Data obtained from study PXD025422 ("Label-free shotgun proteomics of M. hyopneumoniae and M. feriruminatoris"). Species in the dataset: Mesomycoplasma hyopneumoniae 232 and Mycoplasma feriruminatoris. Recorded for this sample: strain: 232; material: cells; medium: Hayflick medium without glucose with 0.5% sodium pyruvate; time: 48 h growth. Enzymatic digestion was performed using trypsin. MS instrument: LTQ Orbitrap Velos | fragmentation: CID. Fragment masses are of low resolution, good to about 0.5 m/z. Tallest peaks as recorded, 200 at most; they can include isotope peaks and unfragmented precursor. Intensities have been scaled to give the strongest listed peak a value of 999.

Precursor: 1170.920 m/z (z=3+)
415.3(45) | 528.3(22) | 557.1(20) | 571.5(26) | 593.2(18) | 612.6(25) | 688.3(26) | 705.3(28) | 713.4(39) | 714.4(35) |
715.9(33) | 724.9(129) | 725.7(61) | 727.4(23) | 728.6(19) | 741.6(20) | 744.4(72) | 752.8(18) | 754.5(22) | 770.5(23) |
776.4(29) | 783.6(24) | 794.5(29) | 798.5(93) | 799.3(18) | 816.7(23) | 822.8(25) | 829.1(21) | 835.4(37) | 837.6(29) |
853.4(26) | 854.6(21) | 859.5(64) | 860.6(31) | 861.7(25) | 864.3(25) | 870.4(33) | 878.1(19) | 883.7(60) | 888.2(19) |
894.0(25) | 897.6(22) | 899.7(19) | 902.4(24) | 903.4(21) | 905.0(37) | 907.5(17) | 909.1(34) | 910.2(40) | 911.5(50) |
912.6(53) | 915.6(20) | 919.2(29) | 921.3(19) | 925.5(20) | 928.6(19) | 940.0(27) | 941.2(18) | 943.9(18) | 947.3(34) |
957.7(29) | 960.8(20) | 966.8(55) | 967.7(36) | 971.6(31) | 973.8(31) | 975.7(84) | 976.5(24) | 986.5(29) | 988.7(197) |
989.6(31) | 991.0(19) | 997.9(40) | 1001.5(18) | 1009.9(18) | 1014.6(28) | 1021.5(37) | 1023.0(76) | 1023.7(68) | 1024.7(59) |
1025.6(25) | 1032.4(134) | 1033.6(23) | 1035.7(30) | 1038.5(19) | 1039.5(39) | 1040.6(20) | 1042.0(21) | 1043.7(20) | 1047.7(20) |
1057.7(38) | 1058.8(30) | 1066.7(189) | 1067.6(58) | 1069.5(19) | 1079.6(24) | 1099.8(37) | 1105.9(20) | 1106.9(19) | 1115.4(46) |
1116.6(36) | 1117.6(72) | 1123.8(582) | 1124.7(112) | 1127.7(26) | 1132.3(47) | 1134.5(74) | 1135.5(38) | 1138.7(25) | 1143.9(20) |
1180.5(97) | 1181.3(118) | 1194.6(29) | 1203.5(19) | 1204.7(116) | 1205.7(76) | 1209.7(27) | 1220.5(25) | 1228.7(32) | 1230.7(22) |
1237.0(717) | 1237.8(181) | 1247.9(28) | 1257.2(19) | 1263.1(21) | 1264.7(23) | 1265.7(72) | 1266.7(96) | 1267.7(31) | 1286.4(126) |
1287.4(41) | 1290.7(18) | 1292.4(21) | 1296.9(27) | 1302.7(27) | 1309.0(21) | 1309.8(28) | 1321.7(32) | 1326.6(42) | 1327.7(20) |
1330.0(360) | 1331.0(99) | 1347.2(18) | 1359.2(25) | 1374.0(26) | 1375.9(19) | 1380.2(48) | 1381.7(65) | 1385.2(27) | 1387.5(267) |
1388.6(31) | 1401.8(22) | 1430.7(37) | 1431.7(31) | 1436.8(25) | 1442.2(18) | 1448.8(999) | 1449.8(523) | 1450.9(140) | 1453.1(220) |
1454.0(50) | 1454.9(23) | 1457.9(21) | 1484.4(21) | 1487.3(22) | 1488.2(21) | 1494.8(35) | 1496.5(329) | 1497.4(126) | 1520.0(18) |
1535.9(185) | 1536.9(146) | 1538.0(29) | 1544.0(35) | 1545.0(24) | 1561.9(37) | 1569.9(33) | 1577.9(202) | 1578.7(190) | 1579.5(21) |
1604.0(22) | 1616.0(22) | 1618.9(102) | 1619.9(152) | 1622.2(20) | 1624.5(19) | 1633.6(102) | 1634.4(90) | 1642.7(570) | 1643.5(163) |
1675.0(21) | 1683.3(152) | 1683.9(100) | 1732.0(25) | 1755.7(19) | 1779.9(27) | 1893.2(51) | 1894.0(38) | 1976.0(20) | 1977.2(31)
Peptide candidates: {"VQEYSMDSVIINRPFIGIPFSEEDQQEIVK": 0.99}
PTMs: none | Chemical formula: C157H244N38O51S | Calculated mass: 3509.7388 Da | Bonds covered: 20 of 29 | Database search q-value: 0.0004 | Protein: ABC transporter ATP binding protein (mhp023, Q602C7) | Protein positions: 291-320
Assignments: y6 at 744.4; y7 at 859.5; y9 at 1117.6; y10 at 1204.7; y12 at 1448.8; y12++ at 724.9; y13 at 1561.9; y14 at 1618.9; y15 at 1732.0; y18++ at 1066.7; y19++ at 1123.8; y20++ at 1180.5; y21++ at 1237.0; y22++ at 1286.4; y23++ at 1330.0; y24++ at 1387.5; y25++ at 1453.1; y26++ at 1496.5; y27++ at 1577.9; y28++ at 1642.7; b7 at 853.4; b9 at 1039.5; b11 at 1265.7; b13 at 1535.9; b15 at 1779.9; b16 at 1893.2; b17++ at 975.7; b18++ at 1032.4; y8 or y17++ at 988.7; b28++ or y28-H2O++ at 1633.6; y7 M+1 at 860.6; b9 M+1 at 1040.6; y10 M+1 at 1205.7; y12 M+1 at 1449.8; b13 M+1 at 1536.9; b16 M+1 at 1894.0